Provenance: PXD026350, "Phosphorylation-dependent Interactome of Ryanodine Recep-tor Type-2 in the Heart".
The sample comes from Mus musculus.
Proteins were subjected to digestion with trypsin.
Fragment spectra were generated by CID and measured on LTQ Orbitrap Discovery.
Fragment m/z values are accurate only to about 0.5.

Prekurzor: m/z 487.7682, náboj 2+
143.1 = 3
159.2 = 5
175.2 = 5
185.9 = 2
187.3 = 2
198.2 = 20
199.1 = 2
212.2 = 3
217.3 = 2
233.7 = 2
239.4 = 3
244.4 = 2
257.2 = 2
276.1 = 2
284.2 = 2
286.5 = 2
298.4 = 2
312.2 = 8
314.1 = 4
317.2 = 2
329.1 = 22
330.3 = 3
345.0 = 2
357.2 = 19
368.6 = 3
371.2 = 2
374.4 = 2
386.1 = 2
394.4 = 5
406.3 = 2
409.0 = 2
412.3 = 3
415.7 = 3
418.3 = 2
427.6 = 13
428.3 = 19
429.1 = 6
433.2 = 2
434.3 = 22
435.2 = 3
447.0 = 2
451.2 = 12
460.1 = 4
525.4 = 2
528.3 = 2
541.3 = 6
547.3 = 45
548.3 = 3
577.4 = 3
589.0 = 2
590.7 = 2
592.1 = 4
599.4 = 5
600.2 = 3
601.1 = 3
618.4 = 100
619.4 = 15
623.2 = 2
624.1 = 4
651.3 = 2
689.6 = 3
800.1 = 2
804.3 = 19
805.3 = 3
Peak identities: 175.2 [y1 +R] | 434.3 [y3 +C[Carbamidomethyl]V] | 547.3 [y4 +I] | 618.4 [y5 +A] | 804.3 [y6 +W] | 357.2 [b2 +[Carbamidomethyl]-IW] | 428.3 [b3 +A] | 541.3 [b4 +I] | 143.1 [a1] | 329.1 [a2] | 159.2 [immonium W] | 429.1 [b3 isotope] | 435.2 [y3 isotope] | 548.3 [y4 isotope] | 619.4 [y5 isotope] | 805.3 [y6 isotope]
Proposed peptide: [Carbamidomethyl]-IWAIC[Carbamidomethyl]VR
Reliability: 85%
Runners-up: none
Chemical formula: C44H71N13O10S; Mass error: +5.2 ppm; Explained intensity: 64%; Bond coverage: 5 of 6; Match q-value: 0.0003; Protein: Carnitine O-palmitoyltransferase 1, muscle isoform (Cpt1b, Q924X2); Residues: 151-157; Organism: Mus musculus; Neutral mass: 973.522 Da; Stretches of unproven order: C5-V6